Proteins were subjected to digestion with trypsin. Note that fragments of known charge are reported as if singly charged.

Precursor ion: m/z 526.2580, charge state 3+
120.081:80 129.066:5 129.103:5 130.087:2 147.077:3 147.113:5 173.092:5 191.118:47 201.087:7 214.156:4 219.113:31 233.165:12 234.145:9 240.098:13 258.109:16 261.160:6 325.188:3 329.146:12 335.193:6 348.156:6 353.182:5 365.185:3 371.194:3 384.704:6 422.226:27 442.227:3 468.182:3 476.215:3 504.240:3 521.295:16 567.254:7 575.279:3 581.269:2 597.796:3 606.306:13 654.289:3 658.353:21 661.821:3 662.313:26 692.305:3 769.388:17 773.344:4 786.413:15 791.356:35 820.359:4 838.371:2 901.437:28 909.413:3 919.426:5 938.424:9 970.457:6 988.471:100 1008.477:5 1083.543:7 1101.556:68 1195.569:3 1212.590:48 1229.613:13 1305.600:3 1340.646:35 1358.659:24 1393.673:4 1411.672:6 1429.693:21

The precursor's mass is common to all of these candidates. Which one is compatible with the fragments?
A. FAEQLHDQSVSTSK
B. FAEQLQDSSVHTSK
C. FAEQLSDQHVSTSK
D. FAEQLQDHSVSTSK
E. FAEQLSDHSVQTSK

Candidate C.

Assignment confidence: 0.99
Fragment ions: 988.471 = y9 | 120.081 = Imm-F | 1101.556 = y10 | 1212.590 = y11-17 | 191.118 = a2 | 1340.646 = y12-18 | 791.356 = b7 | 219.113 = b2 | 901.437 = y8 | 422.226 = y4 | 1358.659 = y12 | 658.353 = y6 | 1429.693 = y13 | 769.388 = y7-17 | 521.295 = y5 | 258.109 = int(EQ) | 786.413 = y7 | 240.098 = int(EQ-18) | 1229.613 = y11 | 606.306 = y11-18(2+) | 329.146 = int(AEQ) | 234.145 = y2 | 1083.543 = y10-18 | 201.087 = int(AE) | 348.156 = b3 | 335.193 = y3 | 1411.672 = y13-18 | 970.457 = y9-18 | 384.704 = y7-18(2+) | 147.113 = y1 | 353.182 = int(EQL-18) | 129.103 = y1-18 | 919.426 = b8 | 173.092 = int(AE-28) | 773.344 = b7-18 | 468.182 = int(SDQH) | 476.215 = b4 | 442.227 = int(AEQL) | 371.194 = int(EQL) | 130.087 = y1-17